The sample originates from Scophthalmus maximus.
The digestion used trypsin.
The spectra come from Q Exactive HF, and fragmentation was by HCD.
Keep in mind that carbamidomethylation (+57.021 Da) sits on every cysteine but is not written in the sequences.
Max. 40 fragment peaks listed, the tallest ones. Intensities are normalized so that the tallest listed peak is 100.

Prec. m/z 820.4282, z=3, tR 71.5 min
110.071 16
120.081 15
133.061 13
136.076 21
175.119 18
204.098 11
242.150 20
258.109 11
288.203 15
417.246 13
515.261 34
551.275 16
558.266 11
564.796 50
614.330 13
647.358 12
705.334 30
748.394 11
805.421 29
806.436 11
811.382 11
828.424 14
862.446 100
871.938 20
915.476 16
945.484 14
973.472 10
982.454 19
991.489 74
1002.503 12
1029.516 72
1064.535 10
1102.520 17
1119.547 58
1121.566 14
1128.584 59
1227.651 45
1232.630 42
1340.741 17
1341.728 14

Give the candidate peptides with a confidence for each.
SVYAHFPINVVIQEGGTMVEIR
Confidence: 99%

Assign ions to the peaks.
110.07: immonium H
120.08: immonium F
136.08: immonium Y
175.12: y1
242.15: internal-IQ
258.11: internal-QE
288.20: y2
417.25: y3
515.26: b9^2
551.28: y10-H2O^2
558.27: b5
564.80: b10^2
614.33: b11^2
647.36: y5
705.33: b6
805.42: y7
862.45: y8
915.48: b8
973.47: y9-H2O
991.49: y9
1029.52: b9
1102.52: y10-NH3
1119.55: y10
1128.58: b10
1227.65: b11
1232.63: y11
1340.74: b12

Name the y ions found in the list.
y1, y2, y3, y5, y7, y8, y9, y10 and y11.